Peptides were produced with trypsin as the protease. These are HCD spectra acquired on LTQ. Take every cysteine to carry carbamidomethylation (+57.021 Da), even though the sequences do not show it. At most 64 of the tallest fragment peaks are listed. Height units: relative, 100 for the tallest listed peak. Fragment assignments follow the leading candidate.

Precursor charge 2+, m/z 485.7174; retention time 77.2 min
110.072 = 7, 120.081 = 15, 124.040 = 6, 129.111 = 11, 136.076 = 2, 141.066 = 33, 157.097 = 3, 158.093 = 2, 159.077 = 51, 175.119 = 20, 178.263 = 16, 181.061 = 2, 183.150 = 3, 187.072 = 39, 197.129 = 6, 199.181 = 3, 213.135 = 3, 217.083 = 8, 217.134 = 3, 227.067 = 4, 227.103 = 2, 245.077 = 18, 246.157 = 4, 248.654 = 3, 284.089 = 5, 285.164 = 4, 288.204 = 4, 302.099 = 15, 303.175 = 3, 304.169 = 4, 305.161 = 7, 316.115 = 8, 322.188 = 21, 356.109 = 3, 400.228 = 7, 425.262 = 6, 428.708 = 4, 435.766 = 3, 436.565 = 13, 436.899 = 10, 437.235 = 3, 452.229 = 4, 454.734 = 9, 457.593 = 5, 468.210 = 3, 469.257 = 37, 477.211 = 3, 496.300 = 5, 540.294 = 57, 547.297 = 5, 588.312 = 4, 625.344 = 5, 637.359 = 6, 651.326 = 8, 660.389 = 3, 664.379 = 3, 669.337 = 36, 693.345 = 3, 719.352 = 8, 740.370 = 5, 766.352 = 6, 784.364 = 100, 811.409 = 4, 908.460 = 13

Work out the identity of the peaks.
120.081  immonium F
158.093  y1-NH3
159.077  a2
175.119  y1
187.072  b2
217.083  internal ED-CO
227.067  internal ED-H2O
245.077  internal ED
284.089  b3-H2O
302.099  b3
305.161  y2-NH3
316.115  internal DEA
322.188  y2
452.229  y3-NH3
469.257  y3
540.294  y4
651.326  y5-H2O
669.337  y5
766.352  y6-H2O
784.364  y6

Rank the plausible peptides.
1. GEDEAFFR (prob. 0.99)

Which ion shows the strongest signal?
At m/z 784.364: y6, corresponding to the last 6 residues (DEAFFR), charge 1+.

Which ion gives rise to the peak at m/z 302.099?
For m/z 302.099, the assignment is b3: the first 3 residues (GED), charge 1+.